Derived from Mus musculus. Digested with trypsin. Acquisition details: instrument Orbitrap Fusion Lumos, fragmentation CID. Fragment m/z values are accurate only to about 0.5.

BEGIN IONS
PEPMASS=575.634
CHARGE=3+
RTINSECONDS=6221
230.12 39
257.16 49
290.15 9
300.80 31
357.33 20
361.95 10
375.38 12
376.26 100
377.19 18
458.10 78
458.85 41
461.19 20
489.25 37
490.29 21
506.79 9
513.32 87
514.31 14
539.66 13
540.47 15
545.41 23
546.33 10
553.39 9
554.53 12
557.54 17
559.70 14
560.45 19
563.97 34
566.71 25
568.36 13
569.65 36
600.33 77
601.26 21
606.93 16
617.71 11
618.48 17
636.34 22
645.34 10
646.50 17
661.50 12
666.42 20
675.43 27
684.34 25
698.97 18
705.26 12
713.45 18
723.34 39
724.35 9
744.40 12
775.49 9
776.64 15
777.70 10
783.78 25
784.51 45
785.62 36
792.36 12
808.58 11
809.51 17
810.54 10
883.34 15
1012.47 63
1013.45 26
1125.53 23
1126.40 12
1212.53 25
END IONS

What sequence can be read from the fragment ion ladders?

Neutral mass 1723.880 Da (precursor m/z 575.634, 3+).

y ions read from the C-terminal end; the starting point is water plus a proton (19.018):
y1 376.26: +357.24 = K(+229.16)
y2 513.32: +137.06 = H
y3 600.33: +87.01 = S
y4 713.45: +113.12 = L/I
Step from the final y ion to the whole peptide (MH+): 1011.44 = a gap, not read here

With a proton (1.007) as the starting point, the b ladder from the N-terminus reads:
b2 489.25: +488.24 = a mass that would fit C(+57.02) + V, or M + Q, after taking off the terminal +229.16
b3 636.34: +147.09 = F
b4 723.34: +87.00 = S
b5 883.34: +160.00 = C(+57.02)
b6 1012.47: +129.13 = E
b7 1125.53: +113.06 = L/I
b8 1212.53: +87.00 = S
The whole peptide (MH+ - H2O) lies 494.35 above the last b ion, matching a mass that would fit H + K(+229.16)

Reading, N- to C-terminus: [gap 488.24]FSC[Carbamidomethyl]ELSHK[TMT6plex] (unresolved stretches are given as masses). L = Leu or Ile.

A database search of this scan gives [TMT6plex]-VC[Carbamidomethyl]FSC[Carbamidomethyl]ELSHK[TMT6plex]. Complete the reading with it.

[TMT6plex]-VC[Carbamidomethyl] weighs 488.262, for the gap of 488.24.
Calculated mass 1723.879 Da; observed 1723.880 Da.

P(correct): 99%
Interpreted peaks:
257.16 → y2(2+)
300.80 → y3(2+)
357.33 → y4(2+)
376.26 → y1
377.19 → y1 isotope
461.19 → a2
489.25 → b2
506.79 → b6(2+)
513.32 → y2
514.31 → y2 isotope
545.41 → y7(2+)
569.65 → p-H2O(3+)
600.33 → y3
601.26 → y3 isotope
606.93 → b8(2+)
636.34 → b3
666.42 → b9-H2O(2+)
675.43 → b9(2+)
698.97 → y9(2+)
705.26 → b4-H2O
713.45 → y4
723.34 → b4
724.35 → b4 isotope
883.34 → b5
1012.47 → b6
1013.45 → b6 isotope
1125.53 → b7
1126.40 → b7 isotope
1212.53 → b8